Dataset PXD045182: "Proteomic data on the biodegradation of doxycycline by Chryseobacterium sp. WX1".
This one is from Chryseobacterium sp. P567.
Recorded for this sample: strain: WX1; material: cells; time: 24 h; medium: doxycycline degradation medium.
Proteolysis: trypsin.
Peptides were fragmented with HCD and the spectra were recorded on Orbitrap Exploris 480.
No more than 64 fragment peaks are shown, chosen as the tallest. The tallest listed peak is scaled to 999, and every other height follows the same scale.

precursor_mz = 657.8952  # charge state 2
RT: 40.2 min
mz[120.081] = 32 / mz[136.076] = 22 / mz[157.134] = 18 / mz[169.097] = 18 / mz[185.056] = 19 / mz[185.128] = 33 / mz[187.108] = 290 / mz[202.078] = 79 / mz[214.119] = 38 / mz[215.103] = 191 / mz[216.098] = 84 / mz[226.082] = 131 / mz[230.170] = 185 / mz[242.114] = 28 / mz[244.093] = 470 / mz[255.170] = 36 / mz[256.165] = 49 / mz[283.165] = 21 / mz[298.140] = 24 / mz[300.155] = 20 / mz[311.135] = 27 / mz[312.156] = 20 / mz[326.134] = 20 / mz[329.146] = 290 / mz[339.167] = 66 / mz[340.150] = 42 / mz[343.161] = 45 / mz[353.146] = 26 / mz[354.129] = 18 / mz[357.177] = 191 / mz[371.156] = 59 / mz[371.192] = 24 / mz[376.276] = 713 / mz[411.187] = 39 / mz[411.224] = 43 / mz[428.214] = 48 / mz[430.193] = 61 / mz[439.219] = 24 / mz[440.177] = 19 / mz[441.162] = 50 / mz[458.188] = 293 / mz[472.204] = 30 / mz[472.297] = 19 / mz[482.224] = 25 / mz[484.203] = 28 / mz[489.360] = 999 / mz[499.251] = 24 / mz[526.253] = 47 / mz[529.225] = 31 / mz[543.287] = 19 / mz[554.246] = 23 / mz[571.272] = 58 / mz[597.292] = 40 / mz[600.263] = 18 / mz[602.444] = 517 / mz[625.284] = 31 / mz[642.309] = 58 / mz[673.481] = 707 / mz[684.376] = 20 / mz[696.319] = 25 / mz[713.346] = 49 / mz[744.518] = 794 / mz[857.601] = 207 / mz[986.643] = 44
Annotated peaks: 376.276 is y1 +K(tmt), 489.360 is y2 +L, 602.444 is y3 +I, 673.481 is y4 +A, 744.518 is y5 +A, 857.601 is y6 +L, 986.643 is y7 +E, 215.103 is b2 +DV, 329.146 is b3 +N, 458.188 is b4 +E, 571.272 is b5 +L, 642.309 is b6 +A, 713.346 is b7 +A, 311.135 is b3-H2O, 440.177 is b4-H2O, 441.162 is b4-NH3, 554.246 is b5-NH3, 625.284 is b6-NH3, 696.319 is b7-NH3, 187.108 is a2, 430.193 is a4, 157.134 is int LA-CO, 185.128 is int LA, 214.119 is int VN, 216.098 is int NE-CO, 226.082 is int NE-H2O, 244.093 is int NE, 256.165 is int LAA, 339.167 is int NEL-H2O, 343.161 is int VNE, 357.177 is int NEL, 428.214 is int NELA, 230.170 is tag ion
Best match: DVNELAAILK(tmt) (99%)
Precursor mass error: +0.1 ppm
Intensity explained: 88%
Precursor neutral mass: 1313.776 Da
Order taken from the database: D1-V2